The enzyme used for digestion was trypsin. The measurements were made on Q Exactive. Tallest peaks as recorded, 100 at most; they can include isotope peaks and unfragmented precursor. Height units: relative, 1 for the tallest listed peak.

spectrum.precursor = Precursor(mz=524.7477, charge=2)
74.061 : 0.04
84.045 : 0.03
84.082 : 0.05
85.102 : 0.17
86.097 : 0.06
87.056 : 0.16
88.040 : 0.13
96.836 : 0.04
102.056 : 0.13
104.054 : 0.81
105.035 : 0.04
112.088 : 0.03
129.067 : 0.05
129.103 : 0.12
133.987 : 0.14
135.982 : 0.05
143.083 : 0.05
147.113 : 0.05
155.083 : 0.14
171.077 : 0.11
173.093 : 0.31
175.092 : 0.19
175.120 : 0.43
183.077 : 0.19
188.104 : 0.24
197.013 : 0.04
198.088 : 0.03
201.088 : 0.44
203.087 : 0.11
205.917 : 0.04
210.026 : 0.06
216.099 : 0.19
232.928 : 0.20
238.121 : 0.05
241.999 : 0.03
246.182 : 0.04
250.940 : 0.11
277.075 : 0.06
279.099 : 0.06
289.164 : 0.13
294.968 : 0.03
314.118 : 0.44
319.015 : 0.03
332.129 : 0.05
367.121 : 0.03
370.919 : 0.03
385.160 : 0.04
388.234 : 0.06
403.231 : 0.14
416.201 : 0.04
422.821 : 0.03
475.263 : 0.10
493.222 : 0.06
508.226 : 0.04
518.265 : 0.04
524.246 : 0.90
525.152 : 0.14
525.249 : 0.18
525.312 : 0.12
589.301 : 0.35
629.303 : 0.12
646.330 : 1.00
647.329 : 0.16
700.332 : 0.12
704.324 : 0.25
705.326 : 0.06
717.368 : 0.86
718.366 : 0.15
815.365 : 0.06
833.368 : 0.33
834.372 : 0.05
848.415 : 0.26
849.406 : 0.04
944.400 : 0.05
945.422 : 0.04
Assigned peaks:
y1 +R	175.120
y2 +N	289.164
y3 +V	388.234
y4 +S	475.263
y5 +N	589.301
y6 +G	646.330
y7 +A	717.368
y8 +M	848.415
b2 +EA	201.088
b3 +M	332.129
y6-NH3	629.303
y7-NH3	700.332
y8-NH3^2	416.201
b2-H2O	183.077
b3-H2O	314.118
b4-H2O	385.160
a1	102.056
a2	173.093
int AG	129.067
int AM-CO	175.092
int AM	203.087
imm(E-H2O)	84.045
imm(N)	87.056
imm(M)	104.054
imm(R-NH3)	112.088
y6 iso1	647.329
y7 iso1	718.366
Top candidate: EAMAGNSVNR [99%]
PTMs: none | Elemental formula: C40H69N15O16S | Monoisotopic mass: 1047.4767 Da | Matched intensity: 58% | Cleavages seen: 8 of 9 | Observed mass: 1047.481 Da | Residues whose order the peaks leave open: E1-A2